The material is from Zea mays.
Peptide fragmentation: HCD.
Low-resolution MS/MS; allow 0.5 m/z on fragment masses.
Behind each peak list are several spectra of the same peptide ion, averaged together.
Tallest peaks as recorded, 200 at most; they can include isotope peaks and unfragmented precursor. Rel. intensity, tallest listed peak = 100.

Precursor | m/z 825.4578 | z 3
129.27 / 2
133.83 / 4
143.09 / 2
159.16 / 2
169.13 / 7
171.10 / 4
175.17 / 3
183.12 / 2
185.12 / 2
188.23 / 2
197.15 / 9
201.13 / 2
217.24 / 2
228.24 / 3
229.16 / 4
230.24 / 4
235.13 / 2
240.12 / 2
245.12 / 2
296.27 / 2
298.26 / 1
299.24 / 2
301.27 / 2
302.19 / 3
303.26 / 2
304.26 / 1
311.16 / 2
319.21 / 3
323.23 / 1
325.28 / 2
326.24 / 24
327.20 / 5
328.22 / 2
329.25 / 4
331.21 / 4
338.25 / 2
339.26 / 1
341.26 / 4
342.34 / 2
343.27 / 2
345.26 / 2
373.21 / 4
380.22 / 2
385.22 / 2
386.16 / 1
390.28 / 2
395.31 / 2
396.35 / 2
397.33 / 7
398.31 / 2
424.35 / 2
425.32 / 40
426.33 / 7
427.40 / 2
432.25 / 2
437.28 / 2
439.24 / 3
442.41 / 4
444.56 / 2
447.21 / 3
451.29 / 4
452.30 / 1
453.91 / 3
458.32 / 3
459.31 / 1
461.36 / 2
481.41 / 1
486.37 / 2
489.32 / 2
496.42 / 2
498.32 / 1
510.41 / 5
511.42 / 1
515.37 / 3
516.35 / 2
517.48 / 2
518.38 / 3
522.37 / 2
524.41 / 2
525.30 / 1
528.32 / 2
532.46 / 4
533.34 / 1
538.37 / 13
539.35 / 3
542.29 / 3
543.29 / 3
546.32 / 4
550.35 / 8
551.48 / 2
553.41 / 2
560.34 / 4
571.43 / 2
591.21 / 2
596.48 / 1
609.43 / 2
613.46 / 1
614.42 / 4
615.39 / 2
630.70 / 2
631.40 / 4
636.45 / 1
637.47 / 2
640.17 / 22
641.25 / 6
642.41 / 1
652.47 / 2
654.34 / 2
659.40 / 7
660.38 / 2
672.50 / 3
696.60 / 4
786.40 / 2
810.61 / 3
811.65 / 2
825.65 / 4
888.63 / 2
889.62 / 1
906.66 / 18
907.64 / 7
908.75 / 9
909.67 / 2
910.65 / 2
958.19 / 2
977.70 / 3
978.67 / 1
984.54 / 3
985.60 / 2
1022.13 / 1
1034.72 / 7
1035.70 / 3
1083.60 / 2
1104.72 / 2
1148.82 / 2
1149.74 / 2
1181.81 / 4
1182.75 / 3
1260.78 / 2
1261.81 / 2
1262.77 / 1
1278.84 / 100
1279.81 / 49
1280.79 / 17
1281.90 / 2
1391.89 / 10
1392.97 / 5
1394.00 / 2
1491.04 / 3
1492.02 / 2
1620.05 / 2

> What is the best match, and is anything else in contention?
LGC[Carbamidomethyl]TGAVPVEVIPFGAPHTLGLIR
ID confidence: 98%

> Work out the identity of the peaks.
y1 175.17; y4 458.32; y6 672.50; y8 906.66; y8^2 453.91; y9 977.70; y10 1034.72; y11 1181.81; y12 1278.84; y12^2 640.17; y13 1391.89; y13^2 696.60; y14 1491.04; y15^2 810.61; y17^2 908.75; b2 171.10; b3 331.21; b5 489.32; b6 560.34; b7 659.40; b10 984.54; y12-H2O 1260.78; y12-NH3 1261.81; y4 13C 459.31; b7 13C 660.38; y8 13C 907.64; y9 13C 978.67; b10 13C 985.60; y10 13C 1035.70; y11 13C 1182.75; y12-NH3 13C 1262.77; y12 13C 1279.81; y13 13C 1392.97; y14 13C 1492.02

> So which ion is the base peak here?
m/z 1278.84: y12, the last 12 residues (PFGAPHTLGLIR), charge 1+.

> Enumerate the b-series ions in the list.
b2, b3, b5, b6, b7 and b10.

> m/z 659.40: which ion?
What appears at m/z 659.40 is b7, namely the first 7 residues (LGCTGAV), charge 1+.